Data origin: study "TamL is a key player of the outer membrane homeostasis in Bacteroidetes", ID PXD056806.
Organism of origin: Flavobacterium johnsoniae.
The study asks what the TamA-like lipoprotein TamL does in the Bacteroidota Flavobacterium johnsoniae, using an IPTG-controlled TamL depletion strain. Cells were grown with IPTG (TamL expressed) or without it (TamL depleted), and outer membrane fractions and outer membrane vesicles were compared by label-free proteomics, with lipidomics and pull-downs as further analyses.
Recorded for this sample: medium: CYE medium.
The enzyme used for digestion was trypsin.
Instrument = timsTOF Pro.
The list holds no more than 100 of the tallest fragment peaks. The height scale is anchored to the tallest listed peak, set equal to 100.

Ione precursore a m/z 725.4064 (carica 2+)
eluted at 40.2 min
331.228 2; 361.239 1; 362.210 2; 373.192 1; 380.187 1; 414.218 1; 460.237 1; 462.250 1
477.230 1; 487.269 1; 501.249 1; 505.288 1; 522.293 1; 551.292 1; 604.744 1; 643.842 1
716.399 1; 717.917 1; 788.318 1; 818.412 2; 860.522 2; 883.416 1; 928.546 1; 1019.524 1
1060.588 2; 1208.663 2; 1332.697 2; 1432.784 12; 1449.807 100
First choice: KNFNSVQSITLAK [favoured, 70%]
Annotation: y3+ = 331.228; b3-NH3+ = 373.192; b9-NH3++ = 501.249; y10-NH3++ = 522.293; b10-H2O++ = 551.292; b12-NH3++ = 643.842; precursor-H2O++ = 716.399; b7+ = 818.412; y9-H2O+ = 928.546; y10+ = 1060.588; precursor+ = 1449.807